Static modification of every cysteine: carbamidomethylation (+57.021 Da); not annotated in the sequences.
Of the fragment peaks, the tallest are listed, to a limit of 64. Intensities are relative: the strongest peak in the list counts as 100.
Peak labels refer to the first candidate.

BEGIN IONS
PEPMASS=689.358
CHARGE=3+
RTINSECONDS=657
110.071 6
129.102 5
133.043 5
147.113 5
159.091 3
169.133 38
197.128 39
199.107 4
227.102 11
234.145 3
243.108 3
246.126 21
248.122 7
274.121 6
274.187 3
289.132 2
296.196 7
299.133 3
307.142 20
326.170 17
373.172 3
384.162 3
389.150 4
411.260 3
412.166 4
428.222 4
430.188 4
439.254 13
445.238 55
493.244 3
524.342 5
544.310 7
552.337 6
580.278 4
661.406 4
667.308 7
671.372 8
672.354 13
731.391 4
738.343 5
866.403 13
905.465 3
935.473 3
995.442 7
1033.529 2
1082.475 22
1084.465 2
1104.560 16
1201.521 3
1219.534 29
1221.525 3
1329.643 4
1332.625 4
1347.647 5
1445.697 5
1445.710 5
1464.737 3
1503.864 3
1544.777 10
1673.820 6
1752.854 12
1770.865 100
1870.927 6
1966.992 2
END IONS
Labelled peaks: 147.113 y1 +K, 307.142 y2 +C, 493.244 y4 +SV, 580.278 y5 +S, 667.308 y6 +S, 738.343 y7 +A, 866.403 y9 +GA, 995.442 y10 +E, 1082.475 y11 +S, 1219.534 y12 +H, 1332.625 y13 +L, 1445.710 y14 +L, 1544.777 y15 +V, 1673.820 y16 +E, 1770.865 y17 +P, 935.473 y18(2+) +V, 1966.992 y19 +P, 197.128 b2 +VP, 296.196 b3 +V, 129.102 y1-18, 289.132 y2-18, 1201.521 y12-18, 1752.854 y17-18, 169.133 a2, 1033.529 parent(2+), 199.107 internal PE-28, 227.102 internal PE, 326.170 internal VPE, 439.254 internal PEVL, 552.337 internal PEVLL, 110.071 imm H, 133.043 imm C(cam)
Plausible peptides:
* VPVPEVLLHSEGAASSSVCK: 0.99
PTMs: only the fixed ones; Chemical formula: C89H148N24O30S; Backbone bonds with an ion: 17 of 19; Measured neutral mass: 2065.052 Da

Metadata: Protease used: trypsin. Spectrometer: Orbitrap Fusion Lumos.